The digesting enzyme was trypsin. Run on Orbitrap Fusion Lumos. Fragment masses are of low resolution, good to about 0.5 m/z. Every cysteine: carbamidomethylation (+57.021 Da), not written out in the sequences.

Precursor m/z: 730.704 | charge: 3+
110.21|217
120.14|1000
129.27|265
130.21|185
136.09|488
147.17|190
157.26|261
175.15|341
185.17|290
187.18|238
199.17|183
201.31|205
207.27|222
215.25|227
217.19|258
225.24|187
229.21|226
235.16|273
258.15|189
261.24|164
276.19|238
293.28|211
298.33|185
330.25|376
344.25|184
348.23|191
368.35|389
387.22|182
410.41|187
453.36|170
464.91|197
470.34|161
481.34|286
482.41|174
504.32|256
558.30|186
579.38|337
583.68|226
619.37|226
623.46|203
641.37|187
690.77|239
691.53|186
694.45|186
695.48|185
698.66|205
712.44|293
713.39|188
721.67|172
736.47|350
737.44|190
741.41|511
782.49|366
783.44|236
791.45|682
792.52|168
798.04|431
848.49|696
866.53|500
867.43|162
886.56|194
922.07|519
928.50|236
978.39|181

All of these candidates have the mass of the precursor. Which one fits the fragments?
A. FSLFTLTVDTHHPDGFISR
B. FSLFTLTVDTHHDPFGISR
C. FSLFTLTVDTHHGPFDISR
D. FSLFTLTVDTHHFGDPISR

A

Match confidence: 99%
Fragment annotation: y1 175.15, y5 579.38, y6 694.45, y7 791.45, y8 928.50, y8^2 464.91, y10^2 583.68, y11^2 641.37, y12^2 690.77, y13^2 741.41, y14^2 798.04, y15^2 848.49, y16^2 922.07, b2 235.16, b3 348.23, b2-18 217.19, b3-18 330.25, imm. H 110.21, imm. F 120.14